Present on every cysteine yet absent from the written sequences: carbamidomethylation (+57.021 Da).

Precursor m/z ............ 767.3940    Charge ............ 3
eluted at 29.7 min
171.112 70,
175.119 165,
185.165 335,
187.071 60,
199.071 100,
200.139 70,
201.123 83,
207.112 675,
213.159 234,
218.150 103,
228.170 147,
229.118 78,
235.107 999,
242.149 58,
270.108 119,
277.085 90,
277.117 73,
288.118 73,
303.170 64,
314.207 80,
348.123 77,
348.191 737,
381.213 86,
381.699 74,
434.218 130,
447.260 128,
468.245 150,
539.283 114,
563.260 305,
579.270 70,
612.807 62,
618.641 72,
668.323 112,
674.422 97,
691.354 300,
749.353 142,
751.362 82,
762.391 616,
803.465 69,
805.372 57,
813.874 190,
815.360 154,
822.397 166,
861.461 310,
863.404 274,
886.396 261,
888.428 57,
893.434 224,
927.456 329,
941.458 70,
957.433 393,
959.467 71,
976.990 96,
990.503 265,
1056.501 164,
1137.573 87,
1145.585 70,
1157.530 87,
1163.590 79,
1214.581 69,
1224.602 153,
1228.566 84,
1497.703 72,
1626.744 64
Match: SFLVKVEGSESFEVAKECVR
Conf.: very strong
Backbone bonds with an ion: 15 of 19 | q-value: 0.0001 | Protein: Membrane-associated protease 1 (RIL182_02785, C7GEE9) | Position in protein: 2-21 | Protein's organism: Roseburia intestinalis | Measured neutral mass: 2299.160 Da | Order taken from the database: S1-F2, G8-E10, C18-V19
Peak assignments:
171.112 70 internal-VA,
175.119 165 y1,
185.165 335 internal-LV-CO,
187.071 60 internal-EG,
199.071 100 unknown,
200.139 70 internal-AK,
201.123 83 internal-VE-CO,
207.112 675 a2,
213.159 234 internal-LV,
218.150 103 unknown,
228.170 147 internal-VK,
229.118 78 internal-VE,
235.107 999 b2,
242.149 58 unknown,
270.108 119 unknown,
277.085 90 unknown,
277.117 73 internal-FE,
288.118 73 unknown,
303.170 64 unknown,
314.207 80 unknown,
348.123 77 unknown,
348.191 737 b3,
381.213 86 unknown,
381.699 74 y6^2+,
434.218 130 y3,
447.260 128 b4,
468.245 150 unknown,
539.283 114 unknown,
563.260 305 y4,
579.270 70 unknown,
612.807 62 y10^2+,
618.641 72 unknown,
668.323 112 y11-H2O^2+,
674.422 97 b6,
691.354 300 y5,
749.353 142 y13^2+,
751.362 82 unknown,
762.391 616 y6,
803.465 69 b7,
805.372 57 unknown,
813.874 190 y14^2+,
815.360 154 unknown,
822.397 166 unknown,
861.461 310 y7,
863.404 274 y15^2+,
886.396 261 unknown,
888.428 57 unknown,
893.434 224 unknown,
927.456 329 y16^2+,
941.458 70 unknown,
957.433 393 unknown,
959.467 71 unknown,
976.990 96 y17^2+,
990.503 265 y8,
1056.501 164 unknown,
1137.573 87 y9,
1145.585 70 b11-H2O,
1157.530 87 unknown,
1163.590 79 b11,
1214.581 69 unknown,
1224.602 153 y10,
1228.566 84 unknown,
1497.703 72 y13,
1626.744 64 y14

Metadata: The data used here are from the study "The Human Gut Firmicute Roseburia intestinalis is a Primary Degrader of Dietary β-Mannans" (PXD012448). The sample derives from Roseburia intestinalis L1-82. The sample: strain: L1-82; genome: PRJNA30005; medium: YCFA with 0.5% glucose; time: mid-exponential phase. Enzyme used for proteolysis: trypsin. The instrument in this experiment was Q Exactive; ions were fragmented by HCD.